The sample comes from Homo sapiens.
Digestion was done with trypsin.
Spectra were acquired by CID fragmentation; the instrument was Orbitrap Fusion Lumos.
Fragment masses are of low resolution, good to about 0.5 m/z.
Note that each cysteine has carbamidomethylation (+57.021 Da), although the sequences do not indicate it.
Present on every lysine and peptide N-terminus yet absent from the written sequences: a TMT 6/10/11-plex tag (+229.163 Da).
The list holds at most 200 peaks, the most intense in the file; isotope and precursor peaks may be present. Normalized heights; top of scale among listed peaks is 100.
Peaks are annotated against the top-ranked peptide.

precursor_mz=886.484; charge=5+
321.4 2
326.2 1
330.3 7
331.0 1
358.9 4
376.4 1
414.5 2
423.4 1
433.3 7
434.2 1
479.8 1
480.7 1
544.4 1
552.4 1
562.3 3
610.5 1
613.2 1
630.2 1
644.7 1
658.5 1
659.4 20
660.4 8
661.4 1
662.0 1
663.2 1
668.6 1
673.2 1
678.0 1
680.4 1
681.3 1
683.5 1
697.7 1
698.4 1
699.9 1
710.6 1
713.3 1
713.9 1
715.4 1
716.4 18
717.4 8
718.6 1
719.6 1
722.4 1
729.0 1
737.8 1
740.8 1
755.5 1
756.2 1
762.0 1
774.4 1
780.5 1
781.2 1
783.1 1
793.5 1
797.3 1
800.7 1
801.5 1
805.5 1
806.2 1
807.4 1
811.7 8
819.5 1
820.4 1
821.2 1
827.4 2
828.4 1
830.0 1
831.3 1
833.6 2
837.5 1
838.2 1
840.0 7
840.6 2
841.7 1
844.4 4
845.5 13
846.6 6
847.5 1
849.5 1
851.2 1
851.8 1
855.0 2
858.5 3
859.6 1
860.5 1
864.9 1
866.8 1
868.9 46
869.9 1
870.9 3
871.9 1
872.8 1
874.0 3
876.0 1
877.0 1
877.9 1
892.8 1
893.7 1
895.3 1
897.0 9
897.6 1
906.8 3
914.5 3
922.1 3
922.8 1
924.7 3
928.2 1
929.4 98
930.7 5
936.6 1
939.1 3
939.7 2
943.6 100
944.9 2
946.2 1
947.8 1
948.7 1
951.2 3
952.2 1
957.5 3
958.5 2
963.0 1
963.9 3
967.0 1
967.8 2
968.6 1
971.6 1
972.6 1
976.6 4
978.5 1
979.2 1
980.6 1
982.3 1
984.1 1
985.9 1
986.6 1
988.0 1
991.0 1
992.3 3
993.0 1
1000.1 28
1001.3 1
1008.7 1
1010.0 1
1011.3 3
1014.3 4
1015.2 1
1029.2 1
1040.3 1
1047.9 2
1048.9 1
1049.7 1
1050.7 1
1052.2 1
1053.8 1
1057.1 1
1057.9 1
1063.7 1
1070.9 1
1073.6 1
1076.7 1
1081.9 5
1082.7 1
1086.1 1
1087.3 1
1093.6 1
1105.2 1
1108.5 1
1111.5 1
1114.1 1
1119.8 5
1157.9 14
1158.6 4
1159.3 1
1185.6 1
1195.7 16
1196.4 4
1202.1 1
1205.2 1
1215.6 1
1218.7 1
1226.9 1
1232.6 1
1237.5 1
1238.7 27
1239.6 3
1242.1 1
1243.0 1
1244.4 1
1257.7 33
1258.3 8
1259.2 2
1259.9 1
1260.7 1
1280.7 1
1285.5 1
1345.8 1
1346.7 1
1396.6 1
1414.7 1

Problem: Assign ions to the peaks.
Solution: y4++ = 330.3, y5++ = 358.9, y2 = 433.3, y2 isotope = 434.2, y3 = 562.3, y4 = 659.4, y4 isotope = 660.4, y5 = 716.4, y5 isotope = 717.4, b11-H2O++ = 811.7, b6 = 844.4, y6 = 845.5, y6 isotope = 846.6, b13++ = 906.8, b7 = 943.6, b27+++ = 1157.9, y28+++ or b28+++ = 1195.7, b29+++ = 1238.7, b30+++ = 1257.7

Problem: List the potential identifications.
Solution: GEVDVDVPKLEGDLKGPHVDVSGPDIDIEGPEGK - high, 98%

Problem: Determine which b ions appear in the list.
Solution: b6, b7, b13, b27, b29 and b30.

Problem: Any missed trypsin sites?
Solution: Uncut after K9 and K15; total 2.